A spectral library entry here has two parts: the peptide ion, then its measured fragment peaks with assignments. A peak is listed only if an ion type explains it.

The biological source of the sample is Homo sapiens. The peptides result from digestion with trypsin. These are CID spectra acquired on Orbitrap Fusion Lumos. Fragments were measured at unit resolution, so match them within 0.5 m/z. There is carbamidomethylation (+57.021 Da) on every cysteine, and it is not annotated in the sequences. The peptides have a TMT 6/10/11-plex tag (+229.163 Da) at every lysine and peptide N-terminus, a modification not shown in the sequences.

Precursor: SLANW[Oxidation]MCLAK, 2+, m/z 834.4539
(317.3 12) [b1]
(376.3 39) [y1]
(447.2 11) [y2]
(473.4 13) [a3]
(501.3 33) [b3]
(560.4 18) [y3]
(615.4 40) [b4]
(720.5 24) [y4]
(800.4 10) [b5-NH3]
(817.4 100) [b5]
(818.6 14) [b5 M+1]
(825.4 60) [parent-H2O 2+]
(851.4 21) [y5]
(948.7 24) [b6]
(949.7 11) [b6 M+1]
(1035.6 15) [y6-H2O]
(1053.6 16) [y6]
(1108.5 13) [b7]
(1167.6 20) [y7]
(1238.6 21) [y8]
(1292.6 23) [b9]
(1351.7 15) [y9]
Match probability: 85%
Other possibilities: SLANWM[Oxidation]CLAK (10%)

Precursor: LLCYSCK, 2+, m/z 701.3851
(315.3 22) [a1]
(343.3 55) [b1]
(376.3 14) [y1]
(428.4 7) [a2]
(456.3 40) [b2]
(457.4 5) [b2 M+1]
(536.3 18) [y2]
(588.3 9) [a3]
(616.4 31) [b3]
(617.4 6) [b3 M+1]
(623.3 48) [y3]
(624.3 13) [y3 M+1]
(692.7 23) [parent-H2O 2+]
(751.5 8) [a4]
(779.3 19) [b4]
(780.5 4) [b4 M+1]
(786.5 48) [y4]
(866.4 14) [b5]
(867.3 4) [b5 M+1]
(929.4 5) [y5-NH3]
(946.6 92) [y5]
(1026.5 8) [b6]
(1059.7 100) [y6]
Match probability: 99%

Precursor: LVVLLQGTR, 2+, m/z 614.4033
(315.3 23) [a1]
(343.2 55) [b1]
(414.4 7) [a2]
(442.3 52) [b2]
(444.2 8) [y4-NH3]
(461.2 7) [y4]
(513.3 11) [a3]
(523.4 7) [b3-H2O]
(541.4 45) [b3]
(574.3 23) [y5]
(575.2 8) [y5 M+1]
(605.6 58) [parent-H2O 2+]
(654.5 60) [b4]
(687.4 36) [y6]
(767.6 55) [b5]
(786.7 69) [y7]
(885.6 100) [y8]
(886.7 8) [y8 M+1]
(895.5 33) [b6]
(952.6 9) [b7]
(1053.7 19) [b8]
Match probability: 99%